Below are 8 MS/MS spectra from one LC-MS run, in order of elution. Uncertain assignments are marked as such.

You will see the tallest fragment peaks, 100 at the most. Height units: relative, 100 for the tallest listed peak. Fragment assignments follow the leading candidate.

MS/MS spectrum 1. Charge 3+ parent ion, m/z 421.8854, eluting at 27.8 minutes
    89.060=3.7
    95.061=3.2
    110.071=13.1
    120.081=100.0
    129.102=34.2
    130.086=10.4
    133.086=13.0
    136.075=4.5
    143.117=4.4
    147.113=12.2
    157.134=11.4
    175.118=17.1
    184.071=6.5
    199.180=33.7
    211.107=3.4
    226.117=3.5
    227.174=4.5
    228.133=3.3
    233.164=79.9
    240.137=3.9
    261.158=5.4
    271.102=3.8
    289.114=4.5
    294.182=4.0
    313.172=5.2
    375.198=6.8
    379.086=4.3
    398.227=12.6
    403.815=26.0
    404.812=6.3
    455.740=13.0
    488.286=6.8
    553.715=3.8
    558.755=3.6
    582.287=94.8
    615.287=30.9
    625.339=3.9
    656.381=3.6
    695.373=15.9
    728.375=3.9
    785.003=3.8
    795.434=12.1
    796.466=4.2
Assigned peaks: -
ID: unidentified
Observed mass: 1262.634 Da

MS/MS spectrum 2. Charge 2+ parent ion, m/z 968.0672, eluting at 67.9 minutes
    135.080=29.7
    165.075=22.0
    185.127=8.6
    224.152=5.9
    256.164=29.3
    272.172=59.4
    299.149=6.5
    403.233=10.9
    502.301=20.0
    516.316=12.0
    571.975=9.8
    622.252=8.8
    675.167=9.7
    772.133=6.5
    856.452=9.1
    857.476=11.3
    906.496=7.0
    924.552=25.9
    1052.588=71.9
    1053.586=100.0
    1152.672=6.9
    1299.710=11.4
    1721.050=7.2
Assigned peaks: -
ID: unidentified
Observed mass: 1934.120 Da

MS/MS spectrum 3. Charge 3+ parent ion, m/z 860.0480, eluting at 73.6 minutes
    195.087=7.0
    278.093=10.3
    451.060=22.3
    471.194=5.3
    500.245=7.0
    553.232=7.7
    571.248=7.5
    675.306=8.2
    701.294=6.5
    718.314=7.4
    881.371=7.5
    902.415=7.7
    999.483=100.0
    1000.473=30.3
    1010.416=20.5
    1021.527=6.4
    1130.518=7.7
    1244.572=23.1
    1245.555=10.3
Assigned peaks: -
ID: unassigned
Observed mass: 2577.122 Da

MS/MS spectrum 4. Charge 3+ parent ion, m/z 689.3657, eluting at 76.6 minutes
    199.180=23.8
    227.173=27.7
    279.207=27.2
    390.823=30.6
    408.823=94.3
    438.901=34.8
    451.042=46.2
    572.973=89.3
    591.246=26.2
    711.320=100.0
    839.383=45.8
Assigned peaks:
* 711.320 = y6
* 839.383 = y7
* 227.173 = b2
* 199.180 = a2
ID: LISMGLSAVEIIQGYNMAR
Confidence in the match: possible, 60%
Observed mass: 2065.075 Da

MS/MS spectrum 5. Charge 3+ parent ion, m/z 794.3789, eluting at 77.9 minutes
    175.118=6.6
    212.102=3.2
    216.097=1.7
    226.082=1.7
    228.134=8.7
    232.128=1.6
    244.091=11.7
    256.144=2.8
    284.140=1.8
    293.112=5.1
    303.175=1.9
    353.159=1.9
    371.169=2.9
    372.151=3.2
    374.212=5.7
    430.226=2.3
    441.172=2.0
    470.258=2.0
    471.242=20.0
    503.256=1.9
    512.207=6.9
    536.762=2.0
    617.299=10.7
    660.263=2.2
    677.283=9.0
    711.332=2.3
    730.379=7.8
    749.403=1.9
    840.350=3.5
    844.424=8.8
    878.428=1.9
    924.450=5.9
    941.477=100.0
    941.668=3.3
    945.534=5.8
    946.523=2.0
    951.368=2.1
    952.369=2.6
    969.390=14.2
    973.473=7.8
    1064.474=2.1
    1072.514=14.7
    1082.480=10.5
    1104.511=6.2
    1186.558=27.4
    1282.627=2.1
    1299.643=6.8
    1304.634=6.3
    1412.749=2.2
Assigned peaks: -
ID: not identified
Observed mass: 2380.115 Da

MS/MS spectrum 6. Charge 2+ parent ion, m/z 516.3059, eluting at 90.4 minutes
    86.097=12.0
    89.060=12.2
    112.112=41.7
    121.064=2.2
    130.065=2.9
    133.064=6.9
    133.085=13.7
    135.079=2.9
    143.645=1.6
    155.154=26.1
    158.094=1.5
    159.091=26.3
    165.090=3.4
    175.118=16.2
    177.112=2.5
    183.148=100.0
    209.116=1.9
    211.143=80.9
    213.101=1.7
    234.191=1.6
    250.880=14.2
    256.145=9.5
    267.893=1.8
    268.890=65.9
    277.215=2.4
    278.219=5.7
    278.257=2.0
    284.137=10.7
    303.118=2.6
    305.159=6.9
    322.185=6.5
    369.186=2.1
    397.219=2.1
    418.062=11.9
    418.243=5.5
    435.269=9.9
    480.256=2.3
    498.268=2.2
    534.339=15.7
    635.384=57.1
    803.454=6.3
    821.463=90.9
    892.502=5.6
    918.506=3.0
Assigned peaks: -
ID: no peptide assigned
Observed mass: 1030.597 Da

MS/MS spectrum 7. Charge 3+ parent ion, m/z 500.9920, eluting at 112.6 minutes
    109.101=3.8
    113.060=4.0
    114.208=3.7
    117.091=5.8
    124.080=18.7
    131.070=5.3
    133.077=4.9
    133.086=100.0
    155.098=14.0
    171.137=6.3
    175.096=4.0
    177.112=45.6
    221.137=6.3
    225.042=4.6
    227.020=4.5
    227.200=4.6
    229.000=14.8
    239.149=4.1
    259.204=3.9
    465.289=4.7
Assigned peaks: -
ID: no confident match
Observed mass: 1499.954 Da

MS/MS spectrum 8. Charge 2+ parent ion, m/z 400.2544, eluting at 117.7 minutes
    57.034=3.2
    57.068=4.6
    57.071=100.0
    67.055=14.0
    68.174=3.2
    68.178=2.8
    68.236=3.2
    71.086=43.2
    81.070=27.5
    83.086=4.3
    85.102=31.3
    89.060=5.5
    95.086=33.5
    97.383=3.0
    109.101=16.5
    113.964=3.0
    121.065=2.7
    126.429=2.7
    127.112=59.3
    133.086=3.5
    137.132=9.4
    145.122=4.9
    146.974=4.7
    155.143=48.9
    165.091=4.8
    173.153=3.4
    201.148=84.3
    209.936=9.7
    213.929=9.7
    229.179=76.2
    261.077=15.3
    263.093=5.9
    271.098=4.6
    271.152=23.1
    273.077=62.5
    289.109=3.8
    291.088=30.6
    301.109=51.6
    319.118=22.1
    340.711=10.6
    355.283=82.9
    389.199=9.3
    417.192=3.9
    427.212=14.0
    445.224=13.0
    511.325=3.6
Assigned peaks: -
ID: unknown
Observed mass: 798.494 Da

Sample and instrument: The biological material was derived from Saccharomyces cerevisiae. Conditions of this sample: strain: BY4741; material: cells; genotype: ARD1-protein A tagged; treatment: bait Ard1p (NatA); extract: IgG affinity purification of translating ribosomes (sel-TRAP). The protease here was trypsin. The fragmentation method was HCD, and the measurements were made on Q Exactive.